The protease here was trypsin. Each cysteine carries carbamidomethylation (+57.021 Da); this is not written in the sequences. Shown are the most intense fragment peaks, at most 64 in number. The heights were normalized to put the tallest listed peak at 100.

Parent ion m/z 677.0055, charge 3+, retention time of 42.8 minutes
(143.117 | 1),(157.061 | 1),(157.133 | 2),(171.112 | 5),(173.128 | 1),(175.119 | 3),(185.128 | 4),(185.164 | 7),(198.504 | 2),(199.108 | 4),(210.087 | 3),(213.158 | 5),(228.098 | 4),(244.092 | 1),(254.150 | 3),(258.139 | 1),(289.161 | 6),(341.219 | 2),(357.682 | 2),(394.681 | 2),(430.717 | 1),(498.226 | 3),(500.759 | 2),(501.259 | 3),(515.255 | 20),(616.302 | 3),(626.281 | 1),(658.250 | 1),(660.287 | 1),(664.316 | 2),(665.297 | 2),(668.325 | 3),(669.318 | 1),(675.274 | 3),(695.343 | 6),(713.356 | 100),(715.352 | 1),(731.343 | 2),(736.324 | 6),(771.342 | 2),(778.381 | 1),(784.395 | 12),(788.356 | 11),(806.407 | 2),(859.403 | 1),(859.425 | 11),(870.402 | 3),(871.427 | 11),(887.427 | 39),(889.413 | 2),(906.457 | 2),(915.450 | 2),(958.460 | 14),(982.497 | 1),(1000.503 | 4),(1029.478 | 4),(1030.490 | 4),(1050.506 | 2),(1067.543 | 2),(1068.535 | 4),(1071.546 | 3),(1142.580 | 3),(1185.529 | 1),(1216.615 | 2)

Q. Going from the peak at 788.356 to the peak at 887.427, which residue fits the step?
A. Gap 99.071: valine (V), residue mass 99.068.

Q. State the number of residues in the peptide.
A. 19 residues long.

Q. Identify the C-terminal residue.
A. That is arginine (R).

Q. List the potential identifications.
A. LVQDQM[+15.9949]GVLASSAPTPENR [0.99]

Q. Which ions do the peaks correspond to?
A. 157.13 [int(LA-CO)]; 171.11 [int(PT-CO)]; 175.12 [y1+]; 185.13 [int(LA)]; 185.16 [a2+]; 199.11 [int(PT)]; 213.16 [b2+]; 244.09 [int(QD)]; 289.16 [y2+]; 341.22 [b3+]; 498.23 [y4-NH3+]; 515.26 [y4+]; 616.30 [y5+]; 695.34 [y6-H2O+]; 713.36 [y6+]; 731.34 [b6+]; 771.34 [b7-NH3+]; 778.38 [y15-H2O++]; 784.40 [y7+]; 788.36 [b7+]; 870.40 [b8-NH3+]; 871.43 [y8+]; 887.43 [b8+]; 958.46 [y9+]; 982.50 [b9-H2O+]; 1000.50 [b9+]; 1029.48 [y10+]; 1030.49 [y10+ 13C]; 1071.55 [b10+]; 1142.58 [y11+]

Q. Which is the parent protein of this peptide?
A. RING-type domain-containing protein (SMACR_03886, A0A8S8ZMA0), residues 67 to 85.

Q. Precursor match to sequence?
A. With a calculated m/z of 677.0055, the error comes to 0.0 ppm.

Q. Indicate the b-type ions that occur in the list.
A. b2, b3, b6, b7, b8, b9 and b10.

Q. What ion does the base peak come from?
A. m/z 713.356 is due to y6+, that is, the last 6 residues (PTPENR), charge 1+.